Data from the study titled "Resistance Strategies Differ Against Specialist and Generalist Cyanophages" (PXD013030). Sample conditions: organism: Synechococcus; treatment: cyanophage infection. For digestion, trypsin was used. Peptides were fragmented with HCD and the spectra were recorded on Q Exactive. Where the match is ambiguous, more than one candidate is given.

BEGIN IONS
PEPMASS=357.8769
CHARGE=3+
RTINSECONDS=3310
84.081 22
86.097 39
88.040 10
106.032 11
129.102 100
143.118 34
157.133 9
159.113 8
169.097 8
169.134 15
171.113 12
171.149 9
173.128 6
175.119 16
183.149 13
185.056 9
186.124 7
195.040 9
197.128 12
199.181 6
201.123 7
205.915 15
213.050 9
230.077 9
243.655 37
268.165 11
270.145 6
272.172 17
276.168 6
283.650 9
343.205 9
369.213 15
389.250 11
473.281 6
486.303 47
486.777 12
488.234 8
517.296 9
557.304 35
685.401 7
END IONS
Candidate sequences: {"VSTVKPLGDR": "probable, 85%", "other": "outside chance, 15%"}
Modifications: none; Chemical formula: C46H82N14O15; Monoisotopic mass: 1070.6084 Da; Share of listed intensity explained: 31%; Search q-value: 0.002; Precursor neutral mass: 1070.609 Da; Termini: one end was not made by the enzyme; Stretches of unproven order: S2-V4, P6-D9
Interpreted peaks: 84.081 -> imm. K-NH3, 86.097 -> imm. L/I, 88.040 -> imm. D, 159.113 -> a2, 169.097 -> b2-H2O, 175.119 -> y1, 268.165 -> int(PLG), 270.145 -> b3-H2O, 343.205 -> y6++, 369.213 -> b4-H2O, 486.777 -> y9++, 557.304 -> y5, 685.401 -> y6